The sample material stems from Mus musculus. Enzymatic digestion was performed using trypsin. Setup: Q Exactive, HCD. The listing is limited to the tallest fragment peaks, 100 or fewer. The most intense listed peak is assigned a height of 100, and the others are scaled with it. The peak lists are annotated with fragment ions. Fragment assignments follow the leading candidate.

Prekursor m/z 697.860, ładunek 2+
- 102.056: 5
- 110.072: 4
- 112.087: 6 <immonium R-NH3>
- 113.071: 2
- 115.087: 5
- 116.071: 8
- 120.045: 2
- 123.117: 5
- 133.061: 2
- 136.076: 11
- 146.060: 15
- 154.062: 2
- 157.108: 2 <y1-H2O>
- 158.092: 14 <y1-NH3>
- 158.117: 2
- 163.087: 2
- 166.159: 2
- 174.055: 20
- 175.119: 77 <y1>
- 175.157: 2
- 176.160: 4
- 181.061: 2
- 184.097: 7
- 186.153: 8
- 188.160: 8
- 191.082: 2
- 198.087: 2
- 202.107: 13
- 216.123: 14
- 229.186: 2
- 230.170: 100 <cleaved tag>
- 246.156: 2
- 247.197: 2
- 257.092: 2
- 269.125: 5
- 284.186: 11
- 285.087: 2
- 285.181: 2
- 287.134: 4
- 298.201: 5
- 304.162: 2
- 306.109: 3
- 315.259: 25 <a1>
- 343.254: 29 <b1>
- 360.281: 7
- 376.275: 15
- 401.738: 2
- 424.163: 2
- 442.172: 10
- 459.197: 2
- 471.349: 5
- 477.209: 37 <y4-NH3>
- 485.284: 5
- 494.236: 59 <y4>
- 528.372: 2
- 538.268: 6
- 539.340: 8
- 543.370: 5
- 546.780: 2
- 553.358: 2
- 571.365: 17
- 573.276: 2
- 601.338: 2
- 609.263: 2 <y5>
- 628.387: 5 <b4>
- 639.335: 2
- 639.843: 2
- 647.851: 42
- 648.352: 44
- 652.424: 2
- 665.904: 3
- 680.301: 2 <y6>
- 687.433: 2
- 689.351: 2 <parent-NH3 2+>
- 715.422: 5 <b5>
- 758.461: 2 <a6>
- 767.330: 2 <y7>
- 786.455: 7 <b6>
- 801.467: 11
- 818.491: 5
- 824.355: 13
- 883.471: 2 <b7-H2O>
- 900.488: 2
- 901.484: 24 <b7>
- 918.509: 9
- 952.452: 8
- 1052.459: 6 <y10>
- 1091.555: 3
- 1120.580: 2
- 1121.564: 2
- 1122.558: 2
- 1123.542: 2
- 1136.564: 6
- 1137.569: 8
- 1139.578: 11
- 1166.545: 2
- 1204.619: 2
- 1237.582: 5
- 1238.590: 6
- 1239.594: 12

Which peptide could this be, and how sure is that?
[TMT6plex]-LSTPSADMSTR
Posterior probability: 0.98

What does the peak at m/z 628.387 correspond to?
The identity of the m/z 628.387 peak is b4: the first 4 residues (LSTP), charge 1+.

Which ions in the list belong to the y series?
y1, y4, y5, y6, y7 and y10.

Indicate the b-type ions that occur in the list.
b1, b4, b5, b6 and b7.